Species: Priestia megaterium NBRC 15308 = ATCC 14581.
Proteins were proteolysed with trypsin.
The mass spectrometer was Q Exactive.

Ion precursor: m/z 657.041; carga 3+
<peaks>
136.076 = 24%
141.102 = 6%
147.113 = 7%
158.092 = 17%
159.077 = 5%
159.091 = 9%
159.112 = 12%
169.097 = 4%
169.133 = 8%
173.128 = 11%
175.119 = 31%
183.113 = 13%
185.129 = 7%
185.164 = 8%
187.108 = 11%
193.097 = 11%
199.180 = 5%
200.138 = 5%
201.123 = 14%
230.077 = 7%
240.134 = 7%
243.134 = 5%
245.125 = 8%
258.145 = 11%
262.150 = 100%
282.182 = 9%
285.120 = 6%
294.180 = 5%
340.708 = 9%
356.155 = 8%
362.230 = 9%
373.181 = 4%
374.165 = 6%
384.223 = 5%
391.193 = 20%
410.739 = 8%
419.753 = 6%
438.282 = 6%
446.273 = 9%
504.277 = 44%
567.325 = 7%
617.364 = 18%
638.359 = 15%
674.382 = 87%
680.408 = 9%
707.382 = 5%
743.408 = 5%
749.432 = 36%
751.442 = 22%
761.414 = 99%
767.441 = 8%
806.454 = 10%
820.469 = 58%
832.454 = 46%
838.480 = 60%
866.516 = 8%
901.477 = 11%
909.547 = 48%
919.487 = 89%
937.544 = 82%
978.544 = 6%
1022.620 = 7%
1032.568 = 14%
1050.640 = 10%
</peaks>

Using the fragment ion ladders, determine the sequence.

For the precursor at m/z 657.041 in charge state 3+, the neutral mass is 1968.101 Da.

y series (read from the C-terminus; start 19.018, water plus a proton):
y1 175.119: +156.101 = R
y2 262.150: +87.031 = S
y3 391.193: +129.043 = E
y4 504.277: +113.084 = L/I
y5 617.364: +113.087 = L/I
y6 674.382: +57.018 = G
y7 761.414: +87.032 = S
y8 832.454: +71.040 = A
y9 919.487: +87.033 = S
y10 1032.568: +113.081 = L/I
Gap from the last y ion to MH+: 936.54 = residues left unassigned

With a proton (1.007) as the starting point, the b ladder from the N-terminus reads:
b2 169.097: +168.090 = a gap that could be A + P
b3 282.182: +113.085 = L/I
b4 438.282: +156.100 = R
b5 567.325: +129.043 = E
b6 638.359: +71.034 = A
b7 751.442: +113.083 = L/I
b8 838.480: +87.038 = S
b9 937.544: +99.064 = V
b10 1050.640: +113.096 = L/I

Partial sequence: {168.090}LREALSVLSASGLLESR. Any L could be I.

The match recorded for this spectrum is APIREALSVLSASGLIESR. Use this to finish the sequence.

168.090 Da is AP, whose residues add up to 168.090.
Total: 1968.100 Da calculated, 1968.101 Da from the precursor.

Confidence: 0.99
Annotation: 175.119 [y1], 262.150 [y2], 391.193 [y3], 504.277 [y4], 617.364 [y5], 674.382 [y6], 761.414 [y7], 832.454 [y8], 919.487 [y9], 1032.568 [y10], 169.097 [b2], 282.182 [b3], 438.282 [b4], 567.325 [b5], 638.359 [b6], 751.442 [b7], 838.480 [b8], 937.544 [b9], 1050.640 [b10], 158.092 [y1-NH3], 245.125 [y2-NH3], 373.181 [y3-H2O], 374.165 [y3-NH3], 743.408 [y7-H2O], 901.477 [y9-H2O], 820.469 [b8-H2O], 410.739 [b8-H2O 2+], 141.102 [a2], 909.547 [a9], 159.077 [SA internal], 159.112 [SV-CO internal], 173.128 [LS-CO internal], 183.113 [LS-H2O internal], 185.129 [AL internal], 187.108 [SV internal], 201.123 [LS internal], 240.134 [SGL-H2O internal], 243.134 [IE internal], 258.145 [SGL internal], 680.408 [PIREAL internal]